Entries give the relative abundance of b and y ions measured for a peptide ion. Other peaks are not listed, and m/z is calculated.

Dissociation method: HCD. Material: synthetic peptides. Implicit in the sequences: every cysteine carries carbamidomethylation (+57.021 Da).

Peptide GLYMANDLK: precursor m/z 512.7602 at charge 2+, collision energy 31
147.113 ... 220 <y1>
171.113 ... 399 <b2>
260.197 ... 447 <y2>
280.656 ... 8 <y5(2+)>
334.176 ... 227 <b3>
346.176 ... 21 <y6(2+)>
375.224 ... 158 <y3>
427.707 ... 54 <y7(2+)>
465.217 ... 27 <b4>
489.267 ... 185 <y4>
560.304 ... 999 <y5>
691.344 ... 873 <y6>
854.408 ... 845 <y7>
878.408 ... 6 <b8>

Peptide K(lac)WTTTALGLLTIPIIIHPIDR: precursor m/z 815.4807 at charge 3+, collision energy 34
175.119 ... 114 <y1>
387.203 ... 106 <b2>
432.259 ... 55 <y7(2+)>
466.248 ... 76 <b8(2+)>
488.250 ... 52 <b3>
488.801 ... 18 <y8(2+)>
500.283 ... 151 <y4>
522.790 ... 30 <b9(2+)>
537.327 ... 119 <y9(2+)>
637.342 ... 137 <y5>
750.426 ... 115 <y6>
761.383 ... 57 <b6>
863.510 ... 104 <y7>
931.488 ... 114 <b8>
976.594 ... 51 <y8>
1044.572 ... 30 <b9>
1073.647 ... 999 <y9>
1186.731 ... 77 <y10>
1287.778 ... 140 <y11>
1400.862 ... 63 <y12>
1570.968 ... 27 <y14>

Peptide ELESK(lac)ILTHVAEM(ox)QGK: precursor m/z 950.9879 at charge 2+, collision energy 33
147.113 ... 431 <y1>
204.134 ... 437 <y2>
243.134 ... 540 <b2>
332.193 ... 294 <y3>
372.177 ... 203 <b3>
458.221 ... 175 <y8(2+)>
479.228 ... 393 <y4>
608.271 ... 225 <y5>
621.829 ... 114 <y11(2+)>
659.325 ... 390 <b5>
679.308 ... 543 <y6>
765.403 ... 216 <y13(2+)>
772.409 ... 238 <b6>
778.376 ... 340 <y7>
829.925 ... 156 <y14(2+)>
915.435 ... 539 <y8>
1016.483 ... 610 <y9>
1129.567 ... 999 <y10>
1222.668 ... 286 <b10>
1242.651 ... 497 <y11>
1422.747 ... 323 <b12>
1529.799 ... 194 <y13>

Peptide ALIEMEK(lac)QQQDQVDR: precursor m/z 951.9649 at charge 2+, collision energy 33
175.119 ... 724 <y1>
185.128 ... 843 <b2>
290.146 ... 467 <y2>
298.213 ... 423 <b3>
389.214 ... 266 <y3>
427.255 ... 285 <b4>
517.273 ... 640 <y4>
558.296 ... 91 <b5>
608.799 ... 68 <y9(2+)>
632.300 ... 519 <y5>
687.338 ... 124 <b6>
760.358 ... 467 <y6>
887.454 ... 91 <b7>
888.417 ... 786 <y7>
1015.513 ... 53 <b8>
1016.476 ... 999 <y8>
1216.592 ... 971 <y9>
1345.634 ... 835 <y10>
1476.675 ... 552 <y11>
1605.717 ... 460 <y12>
1718.801 ... 60 <y13>

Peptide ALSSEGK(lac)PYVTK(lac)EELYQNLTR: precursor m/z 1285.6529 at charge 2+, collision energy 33
175.119 ... 699 <y1>
185.128 ... 258 <b2>
272.160 ... 161 <b3>
503.294 ... 229 <y4>
631.352 ... 401 <y5>
794.416 ... 647 <y6>
907.500 ... 325 <y7>
1036.542 ... 273 <y8>
1165.585 ... 336 <y9>
1365.701 ... 348 <y10>
1466.749 ... 999 <y11>
1565.817 ... 248 <y12>
1825.933 ... 947 <y14>

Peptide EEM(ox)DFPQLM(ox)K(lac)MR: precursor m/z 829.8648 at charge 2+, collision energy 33
175.119 ... 317 <y1>
259.092 ... 38 <b2>
306.159 ... 63 <y2>
406.128 ... 30 <b3>
496.257 ... 158 <y7(2+)>
506.276 ... 124 <y3>
521.155 ... 44 <b4>
653.311 ... 134 <y4>
668.223 ... 31 <b5>
765.344 ... 45 <y11(2+)>
766.395 ... 116 <y5>
894.454 ... 84 <y6>
991.506 ... 999 <y7>
1138.575 ... 102 <y8>
1253.602 ... 76 <y9>
1400.637 ... 28 <y10>

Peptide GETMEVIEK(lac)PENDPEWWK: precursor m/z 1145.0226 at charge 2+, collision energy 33
147.113 ... 186 <y1>
187.071 ... 118 <b2>
288.119 ... 250 <b3>
333.192 ... 135 <y2>
519.271 ... 202 <y3>
745.367 ... 999 <y5>
1200.532 ... 793 <y9>
1529.691 ... 139 <y11>

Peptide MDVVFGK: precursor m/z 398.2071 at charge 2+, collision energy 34
147.113 ... 858 <y1>
204.134 ... 938 <y2>
247.075 ... 317 <b2>
351.203 ... 999 <y3>
450.271 ... 427 <y4>
664.366 ... 156 <y6>

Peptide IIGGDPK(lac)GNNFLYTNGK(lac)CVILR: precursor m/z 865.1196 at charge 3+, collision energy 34
175.119 ... 883 <y1>
227.175 ... 999 <b2>
284.197 ... 469 <b3>
288.203 ... 604 <y2>
341.218 ... 56 <b4>
401.287 ... 491 <y3>
456.245 ... 330 <b5>
459.265 ... 50 <y7(2+)>
500.355 ... 295 <y4>
519.764 ... 79 <b10(2+)>
553.298 ... 80 <b6>
566.811 ... 63 <y9(2+)>
593.299 ... 142 <b11(2+)>
753.414 ... 266 <b7>
810.436 ... 80 <b8>
917.524 ... 251 <y7>
924.479 ... 141 <b9>
1038.521 ... 575 <b10>
1185.590 ... 586 <b11>
1298.674 ... 335 <b12>

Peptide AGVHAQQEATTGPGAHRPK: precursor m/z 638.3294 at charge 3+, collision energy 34
244.166 ... 295 <y2>
365.193 ... 171 <b4>
381.722 ... 647 <y7(2+)>
410.233 ... 782 <y8(2+)>
411.199 ... 490 <b8(2+)>
436.230 ... 231 <b5>
460.757 ... 214 <y9(2+)>
537.326 ... 251 <y4>
665.384 ... 343 <y6>
692.347 ... 432 <b7>
762.437 ... 999 <y7>
774.898 ... 408 <y15(2+)>
819.458 ... 855 <y8>
821.390 ... 331 <b8>
843.427 ... 356 <y16(2+)>
892.427 ... 211 <b9>
920.506 ... 556 <y9>
1021.554 ... 200 <y10>
1092.591 ... 232 <y11>

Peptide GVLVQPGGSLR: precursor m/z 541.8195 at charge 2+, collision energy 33
157.097 ... 999 <b2>
175.119 ... 203 <y1>
270.181 ... 818 <b3>
288.203 ... 79 <y2>
357.698 ... 514 <y7(2+)>
369.250 ... 76 <b4>
375.235 ... 191 <y3>
407.233 ... 441 <y8(2+)>
463.775 ... 359 <y9(2+)>
489.278 ... 40 <y5>
513.309 ... 32 <y10(2+)>
594.361 ... 61 <b6>
714.389 ... 886 <y7>
813.458 ... 575 <y8>
926.542 ... 203 <y9>

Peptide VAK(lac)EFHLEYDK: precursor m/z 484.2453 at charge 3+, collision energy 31
147.113 ... 769 <y1>
171.113 ... 433 <b2>
213.105 ... 34 <y3(2+)>
262.140 ... 311 <y2>
392.703 ... 32 <b6(2+)>
402.698 ... 98 <y6(2+)>
425.203 ... 291 <y3>
449.245 ... 23 <b7(2+)>
476.232 ... 308 <y7(2+)>
500.271 ... 45 <b4>
540.753 ... 61 <y8(2+)>
554.246 ... 475 <y4>
640.812 ... 958 <y9(2+)>
647.340 ... 29 <b5>
667.330 ... 329 <y5>
676.330 ... 999 <y10(2+)>
784.399 ... 12 <b6>
804.389 ... 193 <y6>
897.483 ... 2 <b7>
951.457 ... 243 <y7>
1026.526 ... 8 <b8>
1080.500 ... 363 <y8>
1189.589 ... 11 <b9>
1280.616 ... 17 <y9>